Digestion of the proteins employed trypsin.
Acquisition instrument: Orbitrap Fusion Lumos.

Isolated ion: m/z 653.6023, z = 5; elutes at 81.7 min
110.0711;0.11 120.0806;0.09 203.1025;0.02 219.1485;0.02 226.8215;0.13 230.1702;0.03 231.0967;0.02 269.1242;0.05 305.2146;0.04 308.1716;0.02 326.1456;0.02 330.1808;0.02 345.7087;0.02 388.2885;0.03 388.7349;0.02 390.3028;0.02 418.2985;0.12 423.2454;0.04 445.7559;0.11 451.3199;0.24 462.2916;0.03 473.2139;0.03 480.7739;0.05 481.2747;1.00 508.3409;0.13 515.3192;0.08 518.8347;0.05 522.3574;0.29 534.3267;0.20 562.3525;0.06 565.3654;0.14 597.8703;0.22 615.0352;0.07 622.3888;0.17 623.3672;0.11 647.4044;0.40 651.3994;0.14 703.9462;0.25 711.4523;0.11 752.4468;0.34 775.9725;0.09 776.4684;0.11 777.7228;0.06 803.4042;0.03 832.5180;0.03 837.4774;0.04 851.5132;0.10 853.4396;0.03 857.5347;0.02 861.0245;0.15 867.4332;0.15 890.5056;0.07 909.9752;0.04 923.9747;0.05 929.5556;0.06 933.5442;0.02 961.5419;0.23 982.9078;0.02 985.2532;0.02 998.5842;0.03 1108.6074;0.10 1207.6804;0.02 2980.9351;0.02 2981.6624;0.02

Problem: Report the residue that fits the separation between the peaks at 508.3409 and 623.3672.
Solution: Observed difference: 115.0263. Matching residue: asparagine (N) with deamidation. Residue mass: 115.0269.

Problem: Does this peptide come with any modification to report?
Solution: Reportable modification: yes; a TMTpro tag on the N-terminus, a TMTpro tag on K2, a TMTpro tag on K16, deamidation on N18 and a TMTpro tag on K20.

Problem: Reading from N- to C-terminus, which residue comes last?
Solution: Lysine [K].

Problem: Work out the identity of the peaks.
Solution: imm. H (110.0711) | cleaved tag (305.2146) | internal IHG (308.1716) | y1 (451.3199) | b3++ (462.2916) | y2 (508.3409) | b9+++ (515.3192) | b4++ (518.8347) | b10+++ (534.3267) | b5++ (562.3525) | b6++ (597.8703) | b12+++ (615.0352) | y3 (623.3672) | b7++ (647.4044) | b8++ (703.9462) | y8++ (711.4523) | y9++ (775.9725) | y9++ isotope (776.4684) | y10++ (832.5180) | b11++ (857.5347) | y11++ (861.0245) | y12++ (929.5556)

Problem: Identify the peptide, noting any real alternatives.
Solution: {"(+304.21)-DK(+304.21)AISAVIHGLEGPIK(+304.21)VN(+0.98)GK(+304.21)": 0.95}